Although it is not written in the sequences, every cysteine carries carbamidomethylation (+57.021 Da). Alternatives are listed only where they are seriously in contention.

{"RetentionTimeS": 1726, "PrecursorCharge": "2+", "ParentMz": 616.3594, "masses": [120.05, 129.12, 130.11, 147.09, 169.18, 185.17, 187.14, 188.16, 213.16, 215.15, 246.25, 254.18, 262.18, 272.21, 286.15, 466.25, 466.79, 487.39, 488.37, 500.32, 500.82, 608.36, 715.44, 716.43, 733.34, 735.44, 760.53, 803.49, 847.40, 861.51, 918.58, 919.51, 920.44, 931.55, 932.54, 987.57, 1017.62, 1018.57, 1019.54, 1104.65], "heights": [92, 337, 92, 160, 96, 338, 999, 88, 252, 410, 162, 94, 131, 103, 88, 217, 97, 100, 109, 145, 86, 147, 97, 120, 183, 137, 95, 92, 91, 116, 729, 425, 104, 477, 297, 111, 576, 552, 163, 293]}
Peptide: TIVGTCLALGVK
ID confidence: 0.99
Lower-ranked matches: nothing close
Molecular formula: C54H98N14O16S
Theoretical neutral mass: 1230.7006 Da
Precursor mass error: +3.0 ppm
Share of listed intensity explained: 48%
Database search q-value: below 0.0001
Interpreted peaks:
187.14	a2
918.58	y9
1017.62	y10
919.51	y9 13C
215.15	b2
129.12	y1-H2O
246.25	y2
147.09	y1
500.32	y10-H2O²⁺
861.51	y8
487.39	y5
760.53	y7
286.15	a3 or y3-NH3

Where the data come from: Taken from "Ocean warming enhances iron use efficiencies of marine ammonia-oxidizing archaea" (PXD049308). The sample was sourced from Nitrosopumilus maritimus SCM1. Sample details: strain: SCM1; material: whole cells; medium: trace metal clean medium with 1 mM ammonia. Enzyme: trypsin. Spectra from Orbitrap Fusion. Low-resolution MS/MS; allow 0.5 m/z on fragment masses.